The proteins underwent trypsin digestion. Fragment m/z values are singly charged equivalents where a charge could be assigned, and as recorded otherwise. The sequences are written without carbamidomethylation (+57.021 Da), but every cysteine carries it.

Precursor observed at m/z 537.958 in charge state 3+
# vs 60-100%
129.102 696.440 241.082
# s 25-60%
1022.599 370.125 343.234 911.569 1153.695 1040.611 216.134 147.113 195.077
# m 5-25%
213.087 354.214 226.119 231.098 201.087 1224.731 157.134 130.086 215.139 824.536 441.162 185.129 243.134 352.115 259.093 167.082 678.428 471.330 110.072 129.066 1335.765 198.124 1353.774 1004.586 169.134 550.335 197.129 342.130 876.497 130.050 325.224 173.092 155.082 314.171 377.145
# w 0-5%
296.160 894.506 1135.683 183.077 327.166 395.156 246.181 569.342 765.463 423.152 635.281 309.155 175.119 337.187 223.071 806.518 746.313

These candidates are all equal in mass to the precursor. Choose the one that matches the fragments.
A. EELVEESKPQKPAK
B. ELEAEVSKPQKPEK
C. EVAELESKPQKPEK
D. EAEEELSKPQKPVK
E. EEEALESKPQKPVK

Option E. Count the b and y ions that match: 3 for A, 3 for B, 1 for C, 9 for D and 12 for E.

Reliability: high
Peaks accounted for: 129.102 (y(1)-H2O) | 130.086 (y(1)-NH3) | 147.113 (y(1)) | 157.134 (int. AL-CO) | 169.134 (int. PV-CO) | 173.092 (int. EA-CO) | 183.077 (int. EA-H2O) | 185.129 (int. AL) | 197.129 (int. PV) | 198.124 (int. PQ-CO) | 201.087 (int. EA) | 215.139 (int. LE-CO) | 216.134 (int. SK) | 226.119 (int. PQ) | 231.098 (a(2)) | 241.082 (b(2)-H2O) | 243.134 (int. LE) | 246.181 (y(2)) | 259.093 (b(2)) | 296.160 (int. EAL-H2O) | 314.171 (int. EAL) | 325.224 (y(3)-H2O) | 343.234 (y(3)) | 354.214 (int. KPQ) | 370.125 (b(3)-H2O) | 441.162 (b(4)-H2O) | 471.330 (y(4)) | 550.335 (int. PQKPV) | 696.440 (y(6)) | 824.536 (y(7)) | 911.569 (y(8)) | 1022.599 (y(9)-H2O) | 1040.611 (y(9)) | 1135.683 (y(10)-H2O) | 1153.695 (y(10)) | 1224.731 (y(11)) | 1335.765 (y(12)-H2O) | 1353.774 (y(12))